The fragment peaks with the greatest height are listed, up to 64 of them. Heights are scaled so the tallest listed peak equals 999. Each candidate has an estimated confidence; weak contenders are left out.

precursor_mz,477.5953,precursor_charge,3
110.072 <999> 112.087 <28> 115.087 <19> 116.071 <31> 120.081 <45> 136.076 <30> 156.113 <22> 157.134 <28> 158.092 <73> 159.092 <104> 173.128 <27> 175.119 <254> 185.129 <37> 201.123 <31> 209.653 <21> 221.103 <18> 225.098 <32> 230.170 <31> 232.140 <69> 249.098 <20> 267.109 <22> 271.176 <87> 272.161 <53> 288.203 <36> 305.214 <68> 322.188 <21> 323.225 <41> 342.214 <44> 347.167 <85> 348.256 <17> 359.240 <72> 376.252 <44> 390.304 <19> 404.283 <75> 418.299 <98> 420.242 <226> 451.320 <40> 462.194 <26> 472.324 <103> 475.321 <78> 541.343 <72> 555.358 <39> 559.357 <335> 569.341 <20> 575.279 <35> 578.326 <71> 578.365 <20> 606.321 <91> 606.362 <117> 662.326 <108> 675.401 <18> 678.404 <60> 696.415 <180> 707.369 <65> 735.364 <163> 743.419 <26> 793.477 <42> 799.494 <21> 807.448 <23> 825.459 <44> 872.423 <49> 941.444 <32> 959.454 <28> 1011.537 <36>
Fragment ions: y1 +R (175.12); y2 +L (288.20); y3 +A (359.24); y4 +I (472.32); y5 +S (559.36); y6 +H (696.42); y7 +E (825.46); y8 +W (1011.54); b1 +[TMTpro]-D (420.24); b2 +W (606.32); b3 +E (735.36); b4 +H (872.42); b5 +S (959.45); y1-NH3 (158.09); y2-NH3 (271.18); y3-NH3 (342.21); y5-H2O (541.34); y6-H2O (678.40); y7-H2O (807.45); b5-H2O (941.44); a2 (578.33); a3 (707.37); int IA-CO (157.13); int SI-CO (173.13); int IA (185.13); int SI (201.12); int HS (225.10); int EH-H2O (249.10); int EH (267.11); int SIA (272.16); imm(H) (110.07); imm(R-NH3) (112.09); imm(W) (159.09); cleaved tag (305.21)
Peptide: [TMTpro]-DWEHSIALR
Match confidence: very strong, 99%
Next best: none
Mods: a TMTpro tag on the N-terminus | Elemental formula: C58[13C]7H100N16[15N]2O18 | Precursor mass error: +0.2 ppm | Cleavages seen: 8 of 8 | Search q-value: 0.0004 | Protein: Scavenger receptor class A member 5 (SCARA5, Q6ZMJ2) | Residues: 291-299 | Order not shown by the fragments: none

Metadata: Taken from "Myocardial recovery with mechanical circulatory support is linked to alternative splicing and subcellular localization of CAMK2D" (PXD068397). The sample originates from Homo sapiens. Peptides were generated by digestion with trypsin. Instrument of acquisition: Q Exactive HF-X. Where isotope peaks gave a fragment's charge, it was converted to its singly charged m/z.